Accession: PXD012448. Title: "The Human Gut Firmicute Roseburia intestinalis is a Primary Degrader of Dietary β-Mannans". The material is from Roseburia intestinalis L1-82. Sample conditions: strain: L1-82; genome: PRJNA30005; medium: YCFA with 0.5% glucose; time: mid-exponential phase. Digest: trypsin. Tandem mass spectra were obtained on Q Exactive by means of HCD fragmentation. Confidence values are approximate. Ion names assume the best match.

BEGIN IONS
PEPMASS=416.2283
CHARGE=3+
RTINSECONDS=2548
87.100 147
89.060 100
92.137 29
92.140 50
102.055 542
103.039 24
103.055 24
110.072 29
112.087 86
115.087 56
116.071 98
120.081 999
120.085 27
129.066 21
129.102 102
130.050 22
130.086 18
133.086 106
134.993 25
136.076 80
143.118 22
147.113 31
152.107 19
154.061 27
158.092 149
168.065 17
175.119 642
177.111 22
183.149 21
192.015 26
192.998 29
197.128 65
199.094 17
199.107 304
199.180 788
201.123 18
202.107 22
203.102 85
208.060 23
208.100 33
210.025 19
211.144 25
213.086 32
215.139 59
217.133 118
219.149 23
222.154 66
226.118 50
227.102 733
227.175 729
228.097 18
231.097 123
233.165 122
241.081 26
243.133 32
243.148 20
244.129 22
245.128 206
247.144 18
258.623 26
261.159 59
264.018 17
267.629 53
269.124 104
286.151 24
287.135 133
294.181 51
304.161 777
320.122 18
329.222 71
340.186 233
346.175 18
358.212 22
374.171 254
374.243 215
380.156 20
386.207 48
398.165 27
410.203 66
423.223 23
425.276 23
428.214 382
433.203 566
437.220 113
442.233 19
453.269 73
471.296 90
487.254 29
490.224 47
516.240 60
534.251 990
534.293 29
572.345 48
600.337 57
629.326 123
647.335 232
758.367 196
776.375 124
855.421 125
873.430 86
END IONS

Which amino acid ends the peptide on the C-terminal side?
That is arginine (R).

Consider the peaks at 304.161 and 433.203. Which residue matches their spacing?
Observed difference: 129.042. Matching residue: glutamate (E). Residue mass: 129.043.

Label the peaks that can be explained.
102.055 imm. E; 112.087 imm. R-NH3; 120.081 imm. F; 158.092 y1-NH3; 175.119 y1; 197.128 int(LT-H2O); 199.107 int(PE-CO); 199.180 a2; 203.102 int(TE-CO); 208.100 y3-H2O^2; 213.086 int(TE-H2O); 215.139 int(LT); 217.133 int(FP-CO); 227.102 int(PE); 227.175 b2; 231.097 int(TE); 233.165 int(LF-CO); 243.133 int(EL); 245.128 int(FP); 258.623 y4-H2O^2; 261.159 int(LF); 267.629 y4^2; 286.151 y2-H2O; 287.135 y2-NH3; 304.161 y2; 340.186 int(PEL); 358.212 int(LFP); 374.171 int(FPE); 374.243 b3; 428.214 y7-H2O^2; 433.203 y3; 437.220 y7^2; 471.296 b4; 487.254 int(LFPE); 516.240 y4-H2O; 534.251 y4; 572.345 a5; 600.337 b5; 629.326 y5-H2O; 647.335 y5; 758.367 y6-H2O; 776.375 y6; 855.421 y7-H2O; 873.430 y7

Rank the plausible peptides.
  LLFPELTEER [high, 99%]

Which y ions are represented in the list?
y1, y2, y3, y4, y5, y6 and y7.

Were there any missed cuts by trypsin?
No, none.